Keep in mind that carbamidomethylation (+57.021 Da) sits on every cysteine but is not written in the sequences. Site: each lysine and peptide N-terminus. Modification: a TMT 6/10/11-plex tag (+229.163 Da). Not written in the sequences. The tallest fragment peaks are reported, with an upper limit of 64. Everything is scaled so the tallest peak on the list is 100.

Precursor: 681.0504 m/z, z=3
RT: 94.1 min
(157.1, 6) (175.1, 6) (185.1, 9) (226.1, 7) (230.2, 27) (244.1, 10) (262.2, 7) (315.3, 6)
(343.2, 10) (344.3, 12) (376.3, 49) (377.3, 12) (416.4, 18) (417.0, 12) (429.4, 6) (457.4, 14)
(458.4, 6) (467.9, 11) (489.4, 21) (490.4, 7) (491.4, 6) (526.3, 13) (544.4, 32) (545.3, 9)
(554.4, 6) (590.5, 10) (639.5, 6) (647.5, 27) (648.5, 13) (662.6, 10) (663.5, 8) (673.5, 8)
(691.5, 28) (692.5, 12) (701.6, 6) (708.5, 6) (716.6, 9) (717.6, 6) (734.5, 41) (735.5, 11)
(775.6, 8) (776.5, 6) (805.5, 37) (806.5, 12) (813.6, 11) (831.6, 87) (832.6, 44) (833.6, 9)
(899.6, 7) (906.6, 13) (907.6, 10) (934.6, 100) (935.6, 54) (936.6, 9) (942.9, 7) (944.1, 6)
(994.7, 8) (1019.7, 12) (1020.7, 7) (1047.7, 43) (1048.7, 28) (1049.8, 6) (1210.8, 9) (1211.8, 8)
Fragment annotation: b_1 at 344.3 | y_1 at 376.3 | y_1 isotope at 377.3 | y_6²⁺ at 416.4 | a_2 at 429.4 | b_2 at 457.4 | b_6²⁺ at 467.9 | y_2 at 489.4 | y_2 isotope at 490.4 | b_3-H2O at 526.3 | b_3 at 544.4 | b_3 isotope at 545.3 | y_8²⁺ at 554.4 | y_3 at 590.5 | y_4 at 647.5 | y_4 isotope at 648.5 | b_4-H2O at 673.5 | b_4 at 691.5 | b_4 isotope at 692.5 | y_5-H2O at 716.6 | y_5 at 734.5 | y_5 isotope at 735.5 | b_5 at 805.5 | b_5 isotope at 806.5 | y_6-H2O at 813.6 | y_6 at 831.6 | y_6 isotope at 832.6 | a_6 at 906.6 | b_6 at 934.6 | b_6 isotope at 935.6 | y_7 at 994.7 | b_7 at 1047.7 | b_7 isotope at 1048.7 | b_8 at 1210.8 | b_8 isotope at 1211.8
Putative peptide: NLSFNELYPSGTLK (confidence 0.99)
Calculated monoisotopic mass: 2040.1297 Da
Error: -0.2 ppm
Share of listed intensity explained: 77%
Source protein: Protein ELYS (AHCTF1, Q8WYP5)
Residues: 1539-1552
Precursor neutral mass: 2040.129 Da
Order not fixed by the main ion series: none

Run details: Sampled organism(s): Homo sapiens. The protein sample was treated with trypsin for digestion. Which instrument and fragmentation? Orbitrap Fusion and HCD. Fragment masses are of low resolution, good to about 0.5 m/z.